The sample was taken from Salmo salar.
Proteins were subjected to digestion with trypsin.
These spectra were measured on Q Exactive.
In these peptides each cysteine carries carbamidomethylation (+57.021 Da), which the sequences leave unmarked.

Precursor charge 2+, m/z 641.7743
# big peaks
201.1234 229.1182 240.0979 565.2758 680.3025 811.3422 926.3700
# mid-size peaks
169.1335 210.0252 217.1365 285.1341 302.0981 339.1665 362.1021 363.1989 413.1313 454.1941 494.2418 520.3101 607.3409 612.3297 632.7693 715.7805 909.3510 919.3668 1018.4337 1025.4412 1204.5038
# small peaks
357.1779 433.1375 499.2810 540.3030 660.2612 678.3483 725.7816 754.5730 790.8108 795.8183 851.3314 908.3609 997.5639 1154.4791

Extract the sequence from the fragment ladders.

The precursor ion at m/z 641.7743 carries charge 2+, so its neutral mass is 1281.534 Da.

y ladder from the C-terminus, baseline water + proton = 19.018:
y ion 363.1989: +344.1811 = a gap (residues unknown)
y ion 494.2418: +131.0429 = M
y ion 565.2758: +71.0340 = A
y ion 680.3025: +115.0267 = D
y ion 811.3422: +131.0397 = M
y ion 926.3700: +115.0278 = possibly D
y ion 1025.4412: +99.0712 = V
y ion 1154.4791: +129.0379 = E
Intact peptide (MH+) less the final y ion: 128.06 = Q

Reading, N- to C-terminus: QEV[115.0278]MDAM[344.1811] (unresolved stretches are given as masses).

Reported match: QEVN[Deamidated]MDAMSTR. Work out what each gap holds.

115.0278: N[Deamidated], 115.027 by calculation
344.1811: STR, 344.181 by calculation
Whole peptide: calculated 1281.533 Da, measured 1281.534.

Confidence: 0.99
Fragment matches: 201.12 (int. EV-CO), 229.12 (int. EV), 240.10 (b2-H2O+), 339.17 (b3-H2O+), 357.18 (b3+), 362.10 (int. N[Deamidated]MD), 363.20 (y3+), 433.14 (int. N[Deamidated]MDA), 454.19 (b4-H2O+), 494.24 (y4+), 565.28 (y5+), 632.77 (precursor-H2O++), 680.30 (y6+), 811.34 (y7+), 908.36 (y8-H2O+), 909.35 (y8-NH3+), 926.37 (y8+), 1025.44 (y9+), 1154.48 (y10+)